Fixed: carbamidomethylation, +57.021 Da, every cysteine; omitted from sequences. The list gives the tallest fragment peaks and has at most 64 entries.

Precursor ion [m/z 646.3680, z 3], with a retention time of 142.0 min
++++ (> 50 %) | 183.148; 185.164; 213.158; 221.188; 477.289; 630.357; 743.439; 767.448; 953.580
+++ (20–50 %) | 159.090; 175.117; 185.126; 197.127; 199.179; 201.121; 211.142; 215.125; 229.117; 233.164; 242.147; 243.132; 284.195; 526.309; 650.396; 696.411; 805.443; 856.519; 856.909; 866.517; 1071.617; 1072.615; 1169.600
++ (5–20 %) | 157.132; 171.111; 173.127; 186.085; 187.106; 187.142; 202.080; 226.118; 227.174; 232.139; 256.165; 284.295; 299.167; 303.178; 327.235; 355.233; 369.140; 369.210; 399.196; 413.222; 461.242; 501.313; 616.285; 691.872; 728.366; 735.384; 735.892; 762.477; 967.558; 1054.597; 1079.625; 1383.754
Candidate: VIAALSGGVDSTVAAVLTHR
Certainty: firm, 99%
Molecular formula: C84H145N25O27
Calculated monoisotopic mass: 1936.0742 Da
Precursor error: +4.1 ppm
Bond coverage: 13 of 19
From protein: GMP synthase [glutamine-hydrolyzing] (guaA, O66601)
Protein positions: 218-237
Species: Aquifex aeolicus
Peak identities: 185.164 a2, 213.158 b2, 767.448 y7, 175.117 y1, 696.411 y6, 242.147 int(VAA), 284.195 b3, 866.517 y8, 526.309 y4, 691.872 y14++, 735.384 y15++, 967.558 y9, 413.222 y3, 355.233 b4, 1054.597 y10, 202.080 int(SGG), 256.165 int(IAA), 327.235 a4

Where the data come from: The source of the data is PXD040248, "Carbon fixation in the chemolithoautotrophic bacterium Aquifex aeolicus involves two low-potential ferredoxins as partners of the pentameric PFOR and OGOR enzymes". Source species: Aquifex aeolicus. Conditions of this sample: strain: VF5; material: cells; medium: SME mineral medium with thiosulfate under H2/CO2; time: late exponential phase; extract: total protein extract (5% SDS), S-Trap digestion. Enzyme used for proteolysis: trypsin. Which instrument and fragmentation? Q Exactive and HCD.